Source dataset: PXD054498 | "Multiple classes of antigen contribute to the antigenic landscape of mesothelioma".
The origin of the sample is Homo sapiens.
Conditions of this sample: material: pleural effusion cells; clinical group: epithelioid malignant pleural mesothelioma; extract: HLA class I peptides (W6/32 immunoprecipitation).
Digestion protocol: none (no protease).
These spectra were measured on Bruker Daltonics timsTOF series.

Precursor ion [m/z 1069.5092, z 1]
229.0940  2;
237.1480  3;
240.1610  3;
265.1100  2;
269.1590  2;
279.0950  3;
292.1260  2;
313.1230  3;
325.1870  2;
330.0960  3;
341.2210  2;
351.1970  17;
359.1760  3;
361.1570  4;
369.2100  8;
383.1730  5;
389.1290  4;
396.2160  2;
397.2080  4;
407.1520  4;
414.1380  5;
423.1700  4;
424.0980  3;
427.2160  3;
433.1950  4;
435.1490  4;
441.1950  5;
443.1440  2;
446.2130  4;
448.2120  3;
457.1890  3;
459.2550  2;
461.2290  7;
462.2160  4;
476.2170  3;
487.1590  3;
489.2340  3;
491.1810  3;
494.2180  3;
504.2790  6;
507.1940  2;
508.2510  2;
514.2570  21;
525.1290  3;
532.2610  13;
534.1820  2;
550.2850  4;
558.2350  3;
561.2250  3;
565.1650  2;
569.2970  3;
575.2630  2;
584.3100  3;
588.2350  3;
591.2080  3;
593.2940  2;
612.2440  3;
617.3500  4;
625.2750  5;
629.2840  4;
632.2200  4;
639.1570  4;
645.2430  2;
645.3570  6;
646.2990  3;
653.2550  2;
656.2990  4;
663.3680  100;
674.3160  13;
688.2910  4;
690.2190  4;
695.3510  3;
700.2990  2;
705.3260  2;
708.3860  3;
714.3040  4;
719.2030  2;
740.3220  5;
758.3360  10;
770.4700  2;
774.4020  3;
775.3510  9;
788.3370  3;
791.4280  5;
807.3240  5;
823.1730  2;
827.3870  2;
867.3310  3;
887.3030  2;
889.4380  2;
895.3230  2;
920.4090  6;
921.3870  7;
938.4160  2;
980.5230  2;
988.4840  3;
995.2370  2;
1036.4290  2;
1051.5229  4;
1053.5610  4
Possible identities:
#1 DYQPGITYI [firm, 99%]
Formula: C50H72N10O16
Precursor mass error: -10.1 ppm
Intensity explained: 39%
Bonds covered: 6 of 8
Measured neutral mass: 1068.502 Da
Order taken from the database: D1-Y2, P4-G5
Interpreted peaks:
279.0950	b(2)
369.2100	int(PGIT)
396.2160	y(3)
407.1520	b(3)
561.2250	b(5)
645.3570	y(6)-H2O
656.2990	b(6)-H2O
663.3680	y(6)
674.3160	b(6)
758.3360	b(7)-NH3
774.4020	y(7)-NH3
775.3510	b(7)
791.4280	y(7)
920.4090	b(8)-H2O
921.3870	b(8)-NH3
938.4160	b(8)
1051.5229	parent-H2O